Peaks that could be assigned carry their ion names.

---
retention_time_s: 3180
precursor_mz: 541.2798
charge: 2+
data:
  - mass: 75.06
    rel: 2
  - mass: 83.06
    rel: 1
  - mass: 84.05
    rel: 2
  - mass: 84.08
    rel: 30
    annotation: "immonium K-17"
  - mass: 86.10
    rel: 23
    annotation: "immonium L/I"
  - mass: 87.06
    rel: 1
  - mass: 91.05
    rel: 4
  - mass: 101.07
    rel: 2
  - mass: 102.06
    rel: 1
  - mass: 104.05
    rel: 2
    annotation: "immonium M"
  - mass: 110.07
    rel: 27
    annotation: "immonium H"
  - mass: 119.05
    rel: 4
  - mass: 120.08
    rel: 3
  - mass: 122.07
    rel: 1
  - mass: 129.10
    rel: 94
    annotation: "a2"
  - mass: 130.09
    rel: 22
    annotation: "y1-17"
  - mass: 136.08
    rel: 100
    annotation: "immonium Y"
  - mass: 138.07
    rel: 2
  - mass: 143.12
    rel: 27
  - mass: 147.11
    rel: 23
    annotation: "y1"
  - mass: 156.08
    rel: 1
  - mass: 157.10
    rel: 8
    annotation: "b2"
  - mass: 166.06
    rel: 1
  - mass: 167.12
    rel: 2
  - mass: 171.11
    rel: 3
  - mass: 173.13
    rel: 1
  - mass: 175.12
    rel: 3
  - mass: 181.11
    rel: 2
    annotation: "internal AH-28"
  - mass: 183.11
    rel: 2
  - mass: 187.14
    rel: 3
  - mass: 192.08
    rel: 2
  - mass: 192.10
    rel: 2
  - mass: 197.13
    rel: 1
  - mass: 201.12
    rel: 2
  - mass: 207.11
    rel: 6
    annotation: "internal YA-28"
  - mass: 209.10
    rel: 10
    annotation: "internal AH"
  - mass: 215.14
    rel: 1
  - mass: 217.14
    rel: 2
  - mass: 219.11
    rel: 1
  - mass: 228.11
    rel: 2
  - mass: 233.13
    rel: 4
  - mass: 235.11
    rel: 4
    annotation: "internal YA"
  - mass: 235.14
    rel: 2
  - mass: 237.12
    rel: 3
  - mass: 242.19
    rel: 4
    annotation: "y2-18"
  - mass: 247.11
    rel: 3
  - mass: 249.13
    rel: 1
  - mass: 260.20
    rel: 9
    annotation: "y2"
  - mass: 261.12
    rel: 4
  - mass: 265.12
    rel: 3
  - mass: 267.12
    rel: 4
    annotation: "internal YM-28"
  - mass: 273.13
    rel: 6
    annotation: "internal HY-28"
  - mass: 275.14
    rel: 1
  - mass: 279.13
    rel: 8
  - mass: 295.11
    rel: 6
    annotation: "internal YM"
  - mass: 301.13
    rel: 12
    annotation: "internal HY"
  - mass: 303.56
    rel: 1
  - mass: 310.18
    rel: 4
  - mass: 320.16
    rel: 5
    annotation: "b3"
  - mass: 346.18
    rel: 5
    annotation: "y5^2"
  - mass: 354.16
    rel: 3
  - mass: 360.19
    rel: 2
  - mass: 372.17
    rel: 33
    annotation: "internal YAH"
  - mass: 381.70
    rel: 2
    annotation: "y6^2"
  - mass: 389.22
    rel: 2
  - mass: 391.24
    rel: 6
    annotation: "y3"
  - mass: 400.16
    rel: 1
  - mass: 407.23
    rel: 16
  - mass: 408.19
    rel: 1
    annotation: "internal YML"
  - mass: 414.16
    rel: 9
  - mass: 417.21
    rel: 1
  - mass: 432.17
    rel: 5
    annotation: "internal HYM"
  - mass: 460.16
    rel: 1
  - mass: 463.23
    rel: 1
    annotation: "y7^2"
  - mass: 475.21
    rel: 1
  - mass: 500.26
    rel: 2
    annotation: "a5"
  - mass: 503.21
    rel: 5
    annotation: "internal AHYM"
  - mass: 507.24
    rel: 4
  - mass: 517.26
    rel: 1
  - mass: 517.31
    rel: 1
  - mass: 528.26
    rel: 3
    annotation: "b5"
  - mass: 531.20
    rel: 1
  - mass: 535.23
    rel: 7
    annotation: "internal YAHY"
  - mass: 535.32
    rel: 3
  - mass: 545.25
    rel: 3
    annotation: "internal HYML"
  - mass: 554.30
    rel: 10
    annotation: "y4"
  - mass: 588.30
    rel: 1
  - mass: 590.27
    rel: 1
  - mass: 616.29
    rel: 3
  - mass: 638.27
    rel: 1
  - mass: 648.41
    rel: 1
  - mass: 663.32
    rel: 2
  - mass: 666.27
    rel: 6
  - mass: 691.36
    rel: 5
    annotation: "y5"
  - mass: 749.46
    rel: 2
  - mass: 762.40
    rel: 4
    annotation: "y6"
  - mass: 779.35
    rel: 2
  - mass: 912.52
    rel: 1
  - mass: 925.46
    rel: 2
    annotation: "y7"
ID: GVYAHYMLK
Confidence: almost certain
Elemental formula: C51H76N12O12S; Monoisotopic mass: 1080.5426 Da; Error: +2.2 ppm; Explained intensity: 73%; Bonds covered: 7 of 8; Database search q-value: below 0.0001; Protein's organism: Staphylococcus aureus; Measured neutral mass: 1080.545 Da

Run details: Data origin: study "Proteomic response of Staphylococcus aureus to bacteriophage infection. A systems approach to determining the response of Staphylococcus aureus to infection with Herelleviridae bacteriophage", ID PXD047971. Source organism: Staphylococcus aureus. Proteolytic enzyme: trypsin. Spectra were acquired on Q Exactive HF.